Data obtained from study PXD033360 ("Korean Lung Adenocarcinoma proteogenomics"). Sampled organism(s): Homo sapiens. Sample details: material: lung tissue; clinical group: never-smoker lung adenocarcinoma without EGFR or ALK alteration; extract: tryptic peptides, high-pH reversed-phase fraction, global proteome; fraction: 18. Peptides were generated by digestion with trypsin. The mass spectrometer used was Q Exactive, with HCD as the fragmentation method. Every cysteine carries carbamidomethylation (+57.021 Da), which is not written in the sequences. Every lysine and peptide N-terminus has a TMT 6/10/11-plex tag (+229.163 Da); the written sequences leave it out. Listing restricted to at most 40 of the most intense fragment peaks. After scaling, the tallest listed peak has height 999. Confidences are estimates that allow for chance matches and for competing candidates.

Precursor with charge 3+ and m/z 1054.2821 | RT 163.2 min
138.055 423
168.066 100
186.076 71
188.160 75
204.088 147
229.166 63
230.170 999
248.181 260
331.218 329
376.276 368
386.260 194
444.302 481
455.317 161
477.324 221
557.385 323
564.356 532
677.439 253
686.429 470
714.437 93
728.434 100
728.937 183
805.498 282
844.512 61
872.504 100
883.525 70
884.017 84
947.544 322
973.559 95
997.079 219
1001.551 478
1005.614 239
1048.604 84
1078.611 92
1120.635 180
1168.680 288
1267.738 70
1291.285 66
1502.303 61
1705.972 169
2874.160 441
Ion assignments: 376.276 [y1]; 477.324 [y2]; 564.356 [y3]; 677.439 [y4]; 805.498 [y5]; 1005.614 [y7]; 1168.680 [y8]; 1267.738 [y9]; 1705.972 [y13]; 331.218 [b1]; 444.302 [b2]; 557.385 [b3]; 686.429 [b4]; 872.504 [b5]; 1001.551 [b6]; 728.434 [b8^2]; 947.544 [b12^2]; 997.079 [b13^2]; 1078.611 [b14^2]; 844.512 [a5]; 973.559 [a6]; 1048.604 [precursor-NH3^3]; 455.317 [internal-PK]; 230.170 [tag ion]
Match: TILEWEPKPVNQVYTVQISTK (near certain)
Backbone bonds with an ion: 15 of 20; Organism: Homo sapiens; Order not fixed by the main ion series: P7-K8, P9-Q12, T15-V16